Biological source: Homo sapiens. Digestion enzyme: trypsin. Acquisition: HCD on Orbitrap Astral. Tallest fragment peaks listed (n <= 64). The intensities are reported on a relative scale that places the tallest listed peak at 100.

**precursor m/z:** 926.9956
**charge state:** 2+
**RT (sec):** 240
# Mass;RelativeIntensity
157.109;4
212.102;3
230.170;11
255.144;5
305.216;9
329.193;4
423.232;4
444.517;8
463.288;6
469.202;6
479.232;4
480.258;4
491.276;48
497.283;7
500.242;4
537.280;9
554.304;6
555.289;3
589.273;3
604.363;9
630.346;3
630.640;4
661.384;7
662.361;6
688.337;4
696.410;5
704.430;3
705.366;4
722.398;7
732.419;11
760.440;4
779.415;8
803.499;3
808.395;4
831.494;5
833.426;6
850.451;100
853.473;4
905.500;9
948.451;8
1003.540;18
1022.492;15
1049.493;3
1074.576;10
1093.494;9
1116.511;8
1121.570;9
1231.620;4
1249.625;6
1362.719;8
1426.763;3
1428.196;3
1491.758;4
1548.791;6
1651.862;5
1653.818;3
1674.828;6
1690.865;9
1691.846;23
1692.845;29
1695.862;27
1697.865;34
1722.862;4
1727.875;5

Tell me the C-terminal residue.
That is arginine (R).

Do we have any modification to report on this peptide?
Yes, specifically a TMTpro tag on the N-terminus and deamidation on N8.

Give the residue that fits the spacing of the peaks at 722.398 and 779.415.
The step is 57.017; glycine (G) has residue mass 57.021 and matches it.

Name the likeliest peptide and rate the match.
[TMTpro]-GEIGAVGN[Deamidated]AGPAGPAGPR (secure)

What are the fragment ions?
329.193: y3
497.283: y5
554.304: y6
722.398: y8
779.415: y9
850.451: y10
1022.492: y12
1121.570: y13
1249.625: y15
1362.719: y16
1491.758: y17
491.276: b2
604.363: b3
661.384: b4
732.419: b5
831.494: b6
1003.540: b8
1074.576: b9
157.109: y1-H2O
255.144: y2-NH3
480.258: y5-NH3
537.280: y6-NH3
705.366: y8-NH3
833.426: y10-NH3
948.451: y11-NH3
463.288: a2
704.430: a5
803.499: a6
305.216: tag ion